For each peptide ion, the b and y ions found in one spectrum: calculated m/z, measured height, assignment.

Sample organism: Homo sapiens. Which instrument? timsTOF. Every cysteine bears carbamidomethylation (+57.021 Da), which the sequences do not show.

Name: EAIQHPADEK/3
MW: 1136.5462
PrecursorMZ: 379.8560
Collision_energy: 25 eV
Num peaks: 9
276.1554 381 y2
280.1397 254 y5++
348.6692 692 y6++
412.6985 540 y7++
462.2195 272 y4
469.2405 420 y8++
559.2722 999 y5
696.3311 311 y6
824.3897 176 y7

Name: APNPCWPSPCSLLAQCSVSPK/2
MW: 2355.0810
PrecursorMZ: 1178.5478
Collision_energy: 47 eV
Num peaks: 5
331.1976 986 y3
726.3028 882 b6
876.4244 999 y8
989.5084 571 y9
1446.7080 519 y13

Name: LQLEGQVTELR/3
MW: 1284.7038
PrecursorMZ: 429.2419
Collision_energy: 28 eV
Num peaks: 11
288.2030 745 y2
373.2138 778 y6++
401.7245 878 y7++
417.2456 729 y3
466.2458 927 y8++
518.2933 734 y4
522.7878 679 y9++
617.3617 999 y5
802.4418 453 y7
931.4843 739 y8
1044.5684 348 y9

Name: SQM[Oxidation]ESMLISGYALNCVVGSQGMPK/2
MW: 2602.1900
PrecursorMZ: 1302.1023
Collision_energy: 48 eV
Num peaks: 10
704.3396 585 y7
803.4080 432 y8
936.4165 999 b8
1023.4485 639 b9
1062.5071 297 y10
1176.5500 450 y11
1243.5333 540 b11
1289.6340 522 y12
1360.6711 468 y13
1667.7880 360 y16

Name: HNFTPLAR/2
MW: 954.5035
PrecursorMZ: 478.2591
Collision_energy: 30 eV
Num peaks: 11
246.1561 59 y2
252.1091 517 b2
359.2401 69 y3
399.1775 84 b3
456.2929 535 y4
500.2252 125 b4
557.3406 510 y5
704.4090 999 y6
710.3621 69 b6
781.3992 108 b7
818.4519 929 y7

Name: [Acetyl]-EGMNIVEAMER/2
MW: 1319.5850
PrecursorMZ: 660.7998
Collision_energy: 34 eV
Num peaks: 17
229.0819 126 b2
304.1616 106 y2
360.1224 105 b3
435.2020 31 y3
474.1653 292 b4
506.2391 182 y4
587.2494 166 b5
635.2817 411 y5
686.3178 66 b6
734.3502 999 y6
815.3604 80 b7
847.4342 405 y7
886.3975 45 b8
961.4771 141 y8
1017.4380 130 b9
1092.5176 103 y9
1149.5391 42 y10

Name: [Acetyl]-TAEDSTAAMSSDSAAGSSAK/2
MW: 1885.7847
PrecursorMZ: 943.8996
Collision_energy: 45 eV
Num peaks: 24
305.1819 456 y3
344.1452 349 b3
392.2140 190 y4
449.2354 517 y5
459.1722 245 b4
520.2725 590 y6
546.2042 517 b5
591.3097 237 y7
647.2519 297 b6
678.3417 353 y8
718.2890 185 b7
789.3261 999 b8
793.3687 250 y9
880.4006 323 y10
920.3666 211 b9
967.4327 297 y11
1007.3986 241 b10
1098.4731 740 y12
1169.5103 159 y13
1240.5474 306 y14
1296.4896 134 b13
1341.5951 215 y15
1367.5267 237 b14
1428.6271 452 y16

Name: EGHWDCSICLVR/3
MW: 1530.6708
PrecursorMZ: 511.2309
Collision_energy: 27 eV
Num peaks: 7
313.1219 999 b5++
387.2714 895 y3
547.3021 356 y4
573.2106 556 b9++
660.3862 452 y5
747.4182 947 y6
785.2672 513 b6

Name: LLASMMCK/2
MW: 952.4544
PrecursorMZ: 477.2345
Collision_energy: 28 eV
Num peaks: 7
227.1754 111 b2
307.1435 146 y2
438.1839 243 y3
569.2244 107 y4
656.2565 292 y5
727.2936 999 y6
840.3776 499 y7

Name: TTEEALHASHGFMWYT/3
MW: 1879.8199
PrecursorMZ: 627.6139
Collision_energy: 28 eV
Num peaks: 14
283.1288 661 y2
470.7222 622 b9++
567.7623 522 b11++
641.2966 926 b12++
645.3090 370 b6
675.3084 331 y11++
706.8168 999 b13++
782.3679 357 b7
799.8564 734 b14++
881.3881 470 b15++
890.3934 271 y15++
941.3975 470 y7
1077.4960 179 b10
1412.6263 304 b13

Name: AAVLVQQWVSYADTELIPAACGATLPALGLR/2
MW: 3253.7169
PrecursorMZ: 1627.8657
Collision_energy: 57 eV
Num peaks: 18
458.3085 331 y4
582.3610 452 b6
626.3984 305 y6
710.4196 267 b7
739.4825 204 y7
840.5302 999 y8
896.4988 375 b8
968.5887 248 y10
995.5673 293 b9
1082.5994 356 b10
1128.6194 636 y11
1245.6626 293 b11
1316.6997 204 b12
1367.7463 503 y14
1480.8304 204 y15
1532.7744 356 b14
1593.9146 465 y16
1661.8170 223 b15

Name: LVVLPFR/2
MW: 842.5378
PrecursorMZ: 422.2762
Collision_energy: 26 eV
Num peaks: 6
312.2282 153 b3
322.1874 184 y2
419.2401 485 y3
532.3242 184 y4
631.3926 999 y5
730.4610 239 y6

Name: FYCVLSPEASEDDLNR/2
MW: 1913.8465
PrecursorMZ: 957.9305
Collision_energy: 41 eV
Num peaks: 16
471.1697 396 b3
570.2381 999 b4
632.2998 573 y5
683.3221 420 b5
770.3542 268 b6
848.3745 219 y7
919.4116 353 y8
996.4495 305 b8
1048.4541 396 y9
1067.4867 536 b9
1145.5070 810 y10
1154.5187 299 b10
1232.5389 469 y11
1283.5613 280 b11
1345.6230 280 y12
1444.6914 140 y13